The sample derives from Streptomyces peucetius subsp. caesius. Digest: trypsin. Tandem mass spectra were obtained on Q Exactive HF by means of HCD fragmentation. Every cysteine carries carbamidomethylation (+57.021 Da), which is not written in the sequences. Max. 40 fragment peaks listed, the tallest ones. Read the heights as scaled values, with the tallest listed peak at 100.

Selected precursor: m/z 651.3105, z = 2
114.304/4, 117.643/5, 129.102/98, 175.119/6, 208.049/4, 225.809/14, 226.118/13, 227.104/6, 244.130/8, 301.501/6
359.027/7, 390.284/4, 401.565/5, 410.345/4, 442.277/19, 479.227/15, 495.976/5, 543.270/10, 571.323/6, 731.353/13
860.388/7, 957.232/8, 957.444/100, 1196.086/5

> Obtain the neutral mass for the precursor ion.
Neutral mass = 2 × (m/z − 1.00728) = 1300.606 Da.

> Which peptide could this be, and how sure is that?
  TDKPECEPVAR (very strong)

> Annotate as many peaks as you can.
- 175.119: y1
- 442.277: y4
- 571.323: y5
- 731.353: y6
- 860.388: y7
- 957.444: y8
- 479.227: y8(2+)
- 543.270: y9(2+)
- 227.104: internal PE
- 244.130: internal DK